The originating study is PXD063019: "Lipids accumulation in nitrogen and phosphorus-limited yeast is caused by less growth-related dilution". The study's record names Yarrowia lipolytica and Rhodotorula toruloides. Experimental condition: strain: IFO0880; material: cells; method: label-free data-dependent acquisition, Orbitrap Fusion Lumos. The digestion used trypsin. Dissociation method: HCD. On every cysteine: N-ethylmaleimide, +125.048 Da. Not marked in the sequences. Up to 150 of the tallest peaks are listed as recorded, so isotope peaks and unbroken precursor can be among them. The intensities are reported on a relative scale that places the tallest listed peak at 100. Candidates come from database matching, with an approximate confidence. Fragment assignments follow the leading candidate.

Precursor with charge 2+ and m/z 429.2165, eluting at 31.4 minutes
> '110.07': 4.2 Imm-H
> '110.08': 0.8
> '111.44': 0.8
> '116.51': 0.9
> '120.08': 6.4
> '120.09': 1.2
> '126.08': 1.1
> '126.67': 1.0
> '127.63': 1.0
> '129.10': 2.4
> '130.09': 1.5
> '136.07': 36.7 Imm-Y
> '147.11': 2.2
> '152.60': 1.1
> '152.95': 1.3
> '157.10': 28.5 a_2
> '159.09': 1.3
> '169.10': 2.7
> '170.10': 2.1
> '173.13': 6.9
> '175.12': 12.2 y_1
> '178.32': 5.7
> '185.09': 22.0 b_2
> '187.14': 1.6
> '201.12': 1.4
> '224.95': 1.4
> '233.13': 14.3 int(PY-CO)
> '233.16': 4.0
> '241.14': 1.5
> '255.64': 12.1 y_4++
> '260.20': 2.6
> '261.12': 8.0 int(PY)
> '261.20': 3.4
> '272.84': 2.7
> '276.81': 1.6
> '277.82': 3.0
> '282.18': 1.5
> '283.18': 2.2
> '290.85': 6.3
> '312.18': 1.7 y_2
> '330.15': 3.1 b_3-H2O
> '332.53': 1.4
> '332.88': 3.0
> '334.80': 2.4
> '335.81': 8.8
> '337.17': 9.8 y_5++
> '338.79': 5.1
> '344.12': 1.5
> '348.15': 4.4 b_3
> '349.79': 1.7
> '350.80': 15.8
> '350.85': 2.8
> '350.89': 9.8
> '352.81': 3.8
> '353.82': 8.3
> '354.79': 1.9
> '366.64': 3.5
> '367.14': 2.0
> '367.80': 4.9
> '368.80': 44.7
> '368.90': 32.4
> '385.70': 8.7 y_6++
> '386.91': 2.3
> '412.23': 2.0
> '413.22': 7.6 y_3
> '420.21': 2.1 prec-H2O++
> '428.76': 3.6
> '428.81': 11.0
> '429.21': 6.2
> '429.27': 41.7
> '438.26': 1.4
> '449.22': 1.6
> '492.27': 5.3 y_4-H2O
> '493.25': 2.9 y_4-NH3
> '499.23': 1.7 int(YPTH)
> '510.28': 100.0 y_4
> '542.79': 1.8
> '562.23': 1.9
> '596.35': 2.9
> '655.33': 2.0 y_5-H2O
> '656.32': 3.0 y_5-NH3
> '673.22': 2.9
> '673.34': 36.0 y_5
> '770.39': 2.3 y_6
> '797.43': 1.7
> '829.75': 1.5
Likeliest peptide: SPYPTHR - confident
Theoretical neutral mass: 856.4192 Da
Mass error: -0.8 ppm
Intensity explained: 51%
Bond coverage: 6 of 6
Cleavage: one end was not made by the enzyme